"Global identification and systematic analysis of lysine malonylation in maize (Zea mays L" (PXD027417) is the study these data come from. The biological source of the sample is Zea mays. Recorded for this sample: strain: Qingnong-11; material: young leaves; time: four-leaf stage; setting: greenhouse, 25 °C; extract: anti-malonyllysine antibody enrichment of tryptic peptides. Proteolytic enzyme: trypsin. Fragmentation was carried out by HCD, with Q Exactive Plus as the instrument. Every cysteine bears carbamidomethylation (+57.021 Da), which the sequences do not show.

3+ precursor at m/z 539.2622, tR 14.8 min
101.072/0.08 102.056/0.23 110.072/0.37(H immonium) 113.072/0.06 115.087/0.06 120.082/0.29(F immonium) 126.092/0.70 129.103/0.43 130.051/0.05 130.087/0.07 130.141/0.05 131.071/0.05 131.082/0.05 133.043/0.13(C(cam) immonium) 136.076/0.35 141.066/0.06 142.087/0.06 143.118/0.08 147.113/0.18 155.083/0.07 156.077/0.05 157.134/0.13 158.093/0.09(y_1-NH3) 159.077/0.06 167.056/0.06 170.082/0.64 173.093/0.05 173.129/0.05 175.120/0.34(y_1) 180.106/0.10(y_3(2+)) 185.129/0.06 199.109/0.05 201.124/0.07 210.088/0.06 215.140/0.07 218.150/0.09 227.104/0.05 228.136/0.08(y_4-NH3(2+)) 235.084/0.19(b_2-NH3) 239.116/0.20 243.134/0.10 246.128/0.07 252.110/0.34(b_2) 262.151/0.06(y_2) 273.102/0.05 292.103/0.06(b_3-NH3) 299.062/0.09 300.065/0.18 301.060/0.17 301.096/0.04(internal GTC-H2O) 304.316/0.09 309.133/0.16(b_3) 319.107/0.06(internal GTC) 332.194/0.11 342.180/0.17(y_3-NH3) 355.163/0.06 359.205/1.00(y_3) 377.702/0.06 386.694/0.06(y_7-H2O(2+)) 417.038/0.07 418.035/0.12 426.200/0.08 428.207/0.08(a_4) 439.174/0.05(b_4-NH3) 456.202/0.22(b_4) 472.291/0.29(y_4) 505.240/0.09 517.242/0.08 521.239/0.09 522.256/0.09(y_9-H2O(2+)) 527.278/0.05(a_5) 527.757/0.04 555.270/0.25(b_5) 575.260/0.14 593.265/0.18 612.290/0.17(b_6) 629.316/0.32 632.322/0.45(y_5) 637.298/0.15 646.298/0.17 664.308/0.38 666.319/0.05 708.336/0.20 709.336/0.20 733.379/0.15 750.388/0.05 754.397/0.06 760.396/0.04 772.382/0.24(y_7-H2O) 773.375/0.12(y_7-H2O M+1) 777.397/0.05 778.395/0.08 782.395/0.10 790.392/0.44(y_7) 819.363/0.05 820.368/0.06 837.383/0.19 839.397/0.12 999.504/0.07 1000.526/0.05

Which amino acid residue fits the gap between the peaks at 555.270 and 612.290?
The gap is 57.020, which matches glycine (G), residue mass 57.021.

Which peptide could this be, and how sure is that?
NHGFVGK[+86.0004]GTCIPSR
How sure: 99%

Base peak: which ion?
mz=359.205; ion=y_3; description=the last 3 residues (PSR), charge 1+

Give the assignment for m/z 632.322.
That's y_5 at m/z 632.322, in other words the last 5 residues (CIPSR), charge 1+.